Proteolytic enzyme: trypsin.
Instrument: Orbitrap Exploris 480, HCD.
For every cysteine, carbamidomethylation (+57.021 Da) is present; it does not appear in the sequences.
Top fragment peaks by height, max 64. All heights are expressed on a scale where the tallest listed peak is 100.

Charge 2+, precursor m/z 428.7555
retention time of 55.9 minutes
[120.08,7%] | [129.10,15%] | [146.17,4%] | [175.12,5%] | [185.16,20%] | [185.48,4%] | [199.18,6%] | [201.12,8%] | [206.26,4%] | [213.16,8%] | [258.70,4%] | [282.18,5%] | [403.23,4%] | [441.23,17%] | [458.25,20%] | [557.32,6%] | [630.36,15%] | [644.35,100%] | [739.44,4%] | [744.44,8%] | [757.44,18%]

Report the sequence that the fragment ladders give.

With m/z 428.7555 and charge 2+, the precursor has a neutral mass of 855.496 Da.

y series | from C-terminus | start H2O + H+ (19.018):
y1 175.12: +156.10 = R
y3 458.25: +283.13 = maybe P + W; order not shown
y4 557.32: +99.07 = V
y5 644.35: +87.03 = S
y6 757.44: +113.09 = L/I
Gap from the last y ion to MH+: 99.06 = V

Result: VLSV<gap 283.13>R, incomplete where a mass is shown. Read L as L or I.

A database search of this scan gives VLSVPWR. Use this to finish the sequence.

PW weighs 283.132, for the gap of 283.13.
Calculated mass 855.497 Da; observed 855.496 Da.

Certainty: confident
Annotated peaks:
175.12  y1
185.16  a2
201.12  LS internal
213.16  b2
282.18  b3-H2O
441.23  y3-NH3
458.25  y3
557.32  y4
644.35  y5
739.44  y6-H2O
757.44  y6